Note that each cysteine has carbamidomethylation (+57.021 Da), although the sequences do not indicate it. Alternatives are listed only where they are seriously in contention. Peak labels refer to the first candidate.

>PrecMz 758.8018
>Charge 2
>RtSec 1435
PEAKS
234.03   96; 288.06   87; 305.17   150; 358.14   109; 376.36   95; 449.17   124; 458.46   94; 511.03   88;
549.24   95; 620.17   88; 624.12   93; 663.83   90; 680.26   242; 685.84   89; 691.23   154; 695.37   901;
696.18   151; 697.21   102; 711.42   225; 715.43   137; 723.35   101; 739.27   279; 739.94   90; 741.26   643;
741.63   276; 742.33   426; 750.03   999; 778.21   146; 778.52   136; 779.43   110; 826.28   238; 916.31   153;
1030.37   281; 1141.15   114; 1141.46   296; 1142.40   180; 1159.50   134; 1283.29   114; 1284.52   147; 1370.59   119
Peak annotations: 234.03 [y(2)] | 305.17 [y(3)] | 376.36 [y(4)] | 620.17 [y(6)] | 691.23 [y(7)] | 778.21 [y(8)] | 458.46 [y(9)^2+] | 1030.37 [y(10)] | 1159.50 [y(11)] | 680.26 [y(13)^2+] | 358.14 [b(3)] | 739.27 [b(6)] | 826.28 [b(7)] | 1141.46 [b(10)] | 1283.29 [b(12)] | 1370.59 [b(13)] | 685.84 [b(13)^2+] | 288.06 [y(3)-17] | 449.17 [b(8)^2+ or y(9)-18^2+] | 750.03 [prec-18^2+] | 1142.40 [b(10) 13C]
Interpretation: (fo)-EAEEDHSAEDAASK, very likely
Monoisotopic mass: 1515.5961 Da
Intensity explained: 50%
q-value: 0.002
Order not fixed by the main ion series: A2-E3, E9-D10

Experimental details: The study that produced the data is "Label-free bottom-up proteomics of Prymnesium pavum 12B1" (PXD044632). The sample analysed here came from Prymnesium parvum. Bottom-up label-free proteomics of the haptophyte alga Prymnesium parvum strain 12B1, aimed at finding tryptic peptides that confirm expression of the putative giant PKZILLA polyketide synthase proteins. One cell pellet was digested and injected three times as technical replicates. Digestion was done with trypsin. Instrument = Orbitrap Fusion; fragmentation = CID. Fragment m/z values are accurate only to about 0.5.